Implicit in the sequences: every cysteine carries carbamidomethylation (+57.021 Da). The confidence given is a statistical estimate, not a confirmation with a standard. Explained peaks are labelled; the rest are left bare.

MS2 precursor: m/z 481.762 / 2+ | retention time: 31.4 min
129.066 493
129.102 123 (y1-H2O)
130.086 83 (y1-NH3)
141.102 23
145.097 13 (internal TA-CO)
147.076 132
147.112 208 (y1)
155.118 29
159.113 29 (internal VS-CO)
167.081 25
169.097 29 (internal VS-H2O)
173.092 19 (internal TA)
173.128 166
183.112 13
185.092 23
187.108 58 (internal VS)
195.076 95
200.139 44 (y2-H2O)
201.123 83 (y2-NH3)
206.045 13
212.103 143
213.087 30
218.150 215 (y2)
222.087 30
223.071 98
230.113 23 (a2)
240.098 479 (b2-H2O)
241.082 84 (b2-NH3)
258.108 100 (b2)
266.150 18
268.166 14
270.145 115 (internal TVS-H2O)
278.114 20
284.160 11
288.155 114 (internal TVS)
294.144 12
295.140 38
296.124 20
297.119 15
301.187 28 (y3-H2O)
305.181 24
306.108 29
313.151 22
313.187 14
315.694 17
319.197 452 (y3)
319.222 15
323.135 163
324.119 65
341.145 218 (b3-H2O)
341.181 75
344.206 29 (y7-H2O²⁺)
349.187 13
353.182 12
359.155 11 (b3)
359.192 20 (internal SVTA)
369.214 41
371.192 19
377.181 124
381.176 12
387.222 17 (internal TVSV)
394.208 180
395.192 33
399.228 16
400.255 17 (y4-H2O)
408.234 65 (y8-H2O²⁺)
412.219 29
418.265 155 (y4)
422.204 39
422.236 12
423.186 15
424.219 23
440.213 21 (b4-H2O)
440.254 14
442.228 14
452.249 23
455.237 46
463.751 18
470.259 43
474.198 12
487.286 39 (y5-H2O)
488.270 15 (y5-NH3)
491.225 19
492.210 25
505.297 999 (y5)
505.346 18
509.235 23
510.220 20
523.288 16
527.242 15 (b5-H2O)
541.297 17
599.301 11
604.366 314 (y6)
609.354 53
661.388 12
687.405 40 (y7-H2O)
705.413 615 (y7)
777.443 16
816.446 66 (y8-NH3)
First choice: EQTVSVTAK
Match probability: 0.99
Modifications: none | Elemental formula: C40H71N11O16 | Backbone bonds with an ion: 7 of 8 | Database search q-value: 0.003 | Precursor neutral mass: 961.509 Da | Order taken from the database: E1-Q2

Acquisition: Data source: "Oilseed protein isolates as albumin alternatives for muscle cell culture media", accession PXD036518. Conditions of this sample: organism: Brassica napus; material: rapeseed protein isolate; extract: alkaline extraction, acid precipitation, soluble at pH 7.2, ultrafiltration 3 kDa. Protease used: trypsin. Recorded with HCD fragmentation (instrument: Orbitrap Exploris 480).